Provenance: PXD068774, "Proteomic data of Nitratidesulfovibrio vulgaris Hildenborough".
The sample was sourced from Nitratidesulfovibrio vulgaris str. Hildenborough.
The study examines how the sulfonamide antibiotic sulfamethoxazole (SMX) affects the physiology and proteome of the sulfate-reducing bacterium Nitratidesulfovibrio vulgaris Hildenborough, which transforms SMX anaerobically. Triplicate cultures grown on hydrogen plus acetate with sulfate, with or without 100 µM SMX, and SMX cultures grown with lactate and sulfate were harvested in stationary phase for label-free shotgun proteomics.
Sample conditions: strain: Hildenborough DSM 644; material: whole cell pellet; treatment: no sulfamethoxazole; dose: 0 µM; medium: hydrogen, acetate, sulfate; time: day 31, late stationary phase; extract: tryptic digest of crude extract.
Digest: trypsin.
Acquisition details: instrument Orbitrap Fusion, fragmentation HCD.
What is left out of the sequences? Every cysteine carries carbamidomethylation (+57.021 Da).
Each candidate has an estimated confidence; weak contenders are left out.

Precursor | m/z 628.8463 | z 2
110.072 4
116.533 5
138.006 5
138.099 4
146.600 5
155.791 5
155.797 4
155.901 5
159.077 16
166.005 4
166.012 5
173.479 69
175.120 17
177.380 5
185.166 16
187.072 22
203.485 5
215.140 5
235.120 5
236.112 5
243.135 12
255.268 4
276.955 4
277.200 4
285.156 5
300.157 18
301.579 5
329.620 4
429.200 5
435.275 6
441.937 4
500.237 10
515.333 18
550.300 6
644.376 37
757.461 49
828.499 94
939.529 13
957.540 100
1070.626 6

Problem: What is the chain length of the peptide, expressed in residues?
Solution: 11 residues.

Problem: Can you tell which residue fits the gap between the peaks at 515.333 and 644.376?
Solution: gap=129.043; residue=glutamate (E); residue mass=129.043

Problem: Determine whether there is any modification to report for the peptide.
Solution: Modifications to report: none.

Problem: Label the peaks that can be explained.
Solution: 159.077 a2 | 175.120 y1 | 187.072 b2 | 215.140 int(IE-CO) | 243.135 int(IE) | 300.157 b3 | 429.200 b4 | 500.237 b5 | 515.333 y4 | 644.376 y5 | 757.461 y6 | 828.499 y7 | 939.529 y8-H2O | 957.540 y8 | 1070.626 y9

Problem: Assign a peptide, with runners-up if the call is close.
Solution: DAIEAIENLIR
How sure: very strong, 99%